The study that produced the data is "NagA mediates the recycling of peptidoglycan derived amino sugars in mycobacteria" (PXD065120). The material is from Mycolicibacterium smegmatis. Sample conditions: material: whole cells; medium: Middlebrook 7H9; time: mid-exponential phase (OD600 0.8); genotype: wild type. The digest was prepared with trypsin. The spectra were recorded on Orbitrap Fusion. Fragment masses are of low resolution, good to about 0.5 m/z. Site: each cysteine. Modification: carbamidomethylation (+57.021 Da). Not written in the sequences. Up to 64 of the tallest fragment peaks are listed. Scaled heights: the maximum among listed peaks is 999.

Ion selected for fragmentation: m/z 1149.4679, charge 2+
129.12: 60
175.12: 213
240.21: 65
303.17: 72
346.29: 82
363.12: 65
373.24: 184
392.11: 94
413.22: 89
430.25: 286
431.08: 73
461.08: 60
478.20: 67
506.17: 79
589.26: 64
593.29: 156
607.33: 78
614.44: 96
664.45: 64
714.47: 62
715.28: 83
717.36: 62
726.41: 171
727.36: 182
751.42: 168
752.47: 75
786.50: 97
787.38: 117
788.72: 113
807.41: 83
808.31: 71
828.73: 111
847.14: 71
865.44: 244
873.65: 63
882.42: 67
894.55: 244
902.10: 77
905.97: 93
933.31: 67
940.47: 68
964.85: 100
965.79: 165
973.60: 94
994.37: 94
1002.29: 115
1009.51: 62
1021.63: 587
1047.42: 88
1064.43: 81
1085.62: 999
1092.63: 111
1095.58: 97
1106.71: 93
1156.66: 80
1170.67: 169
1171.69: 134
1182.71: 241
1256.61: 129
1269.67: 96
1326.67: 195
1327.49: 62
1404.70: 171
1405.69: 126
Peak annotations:
175.12 y1
373.24 y3
430.25 y4
593.29 y5
664.45 y6
751.42 y7
865.44 y8
994.37 y9
1095.58 y10
1269.67 y12
1326.67 y13
363.12 b3
478.20 b4
607.33 b5
413.22 y4-NH3
902.10 y17-H2O++
461.08 b4-NH3
589.26 b5-H2O
807.41 b7-H2O
431.08 y4 M+1
752.47 y7 M+1
1327.49 y13 M+1
Suggested sequence: TNM(+15.99)DEFAM(+15.99)GSSTENSAYGPTR
Estimated confidence: secure, 99%
Lower-ranked matches: nothing close
Modified residues: oxidation on M3 and oxidation on M8
Molecular formula: C92H140N26O39S2
Monoisotopic mass: 2296.9212 Da
Bonds covered: 14 of 20
From protein: Glutamyl-tRNA(Gln) amidotransferase subunit A (gatA, I7FB57)
Position in protein: 125-145
Taxon: Mycolicibacterium smegmatis
Precursor neutral mass: 2296.921 Da